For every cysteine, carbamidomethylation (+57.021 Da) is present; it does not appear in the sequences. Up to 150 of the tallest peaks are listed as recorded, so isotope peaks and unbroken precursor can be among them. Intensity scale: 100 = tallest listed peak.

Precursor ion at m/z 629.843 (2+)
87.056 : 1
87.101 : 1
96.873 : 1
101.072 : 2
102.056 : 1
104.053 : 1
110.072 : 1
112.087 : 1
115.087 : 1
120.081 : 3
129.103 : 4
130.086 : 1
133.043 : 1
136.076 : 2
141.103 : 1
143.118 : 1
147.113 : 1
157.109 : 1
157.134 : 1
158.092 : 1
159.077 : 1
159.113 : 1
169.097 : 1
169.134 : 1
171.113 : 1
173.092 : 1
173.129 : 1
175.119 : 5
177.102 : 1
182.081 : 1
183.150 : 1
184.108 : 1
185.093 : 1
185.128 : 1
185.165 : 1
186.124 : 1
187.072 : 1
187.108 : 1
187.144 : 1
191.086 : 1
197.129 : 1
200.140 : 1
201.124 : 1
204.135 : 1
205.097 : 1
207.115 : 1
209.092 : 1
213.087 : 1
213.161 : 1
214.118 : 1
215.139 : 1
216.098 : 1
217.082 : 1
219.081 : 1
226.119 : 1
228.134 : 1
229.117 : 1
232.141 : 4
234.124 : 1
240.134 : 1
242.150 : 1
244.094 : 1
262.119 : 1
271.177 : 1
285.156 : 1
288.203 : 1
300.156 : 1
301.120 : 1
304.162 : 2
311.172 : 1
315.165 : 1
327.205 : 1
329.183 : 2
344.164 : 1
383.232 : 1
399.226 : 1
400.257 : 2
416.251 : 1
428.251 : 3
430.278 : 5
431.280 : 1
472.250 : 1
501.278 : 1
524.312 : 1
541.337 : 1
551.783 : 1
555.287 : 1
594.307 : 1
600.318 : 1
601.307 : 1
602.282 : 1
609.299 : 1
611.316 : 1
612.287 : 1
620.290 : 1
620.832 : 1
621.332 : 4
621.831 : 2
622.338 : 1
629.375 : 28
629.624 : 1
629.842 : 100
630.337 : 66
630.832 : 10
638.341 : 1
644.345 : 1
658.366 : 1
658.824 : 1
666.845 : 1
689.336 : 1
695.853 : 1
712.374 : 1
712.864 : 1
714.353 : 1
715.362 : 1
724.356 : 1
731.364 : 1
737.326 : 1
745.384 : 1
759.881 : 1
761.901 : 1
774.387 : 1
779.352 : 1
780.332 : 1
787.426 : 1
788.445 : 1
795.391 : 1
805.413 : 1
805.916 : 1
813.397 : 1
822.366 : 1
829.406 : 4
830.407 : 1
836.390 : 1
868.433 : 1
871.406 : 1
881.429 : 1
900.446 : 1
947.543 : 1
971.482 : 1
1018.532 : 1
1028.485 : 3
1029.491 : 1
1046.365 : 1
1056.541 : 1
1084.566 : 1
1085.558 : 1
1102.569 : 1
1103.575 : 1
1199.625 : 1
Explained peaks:
ion	m/z
y1 +R	175.119
y2 +L	288.203
y4 +AA	430.278
y7 +EID	787.426
y10 +SVE	1102.569
b4	472.250
b7 +EID	829.406
b8 +A	900.446
b9 +A	971.482
b10 +L	1084.566
y1-H2O	157.109
y1-NH3	158.092
y2-NH3	271.177
p-H2O(2+)	620.832
p-NH3(2+)	621.332
p(2+)	629.842
int IDA	300.156
imm E	102.056
imm R-NH3	112.087
y4 isotope	431.280
p-NH3(2+) isotope	621.831
p-NH3(2+) 2nd isotope	622.338
b7 isotope	830.407
y10 isotope	1103.575
Putative peptide: RSVEEIDAALR, probability 0.99
Elemental formula: C52H91N17O19
Matched intensity: 41%
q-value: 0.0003
Measured neutral mass: 1257.671 Da
Order not shown by the fragments: S2-E4, E5-D7

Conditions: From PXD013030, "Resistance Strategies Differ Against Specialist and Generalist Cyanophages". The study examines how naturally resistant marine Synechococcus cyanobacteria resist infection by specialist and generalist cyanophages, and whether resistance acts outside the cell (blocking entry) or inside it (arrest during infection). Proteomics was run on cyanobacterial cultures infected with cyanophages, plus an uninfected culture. Digested with trypsin. Measured on Q Exactive (HCD).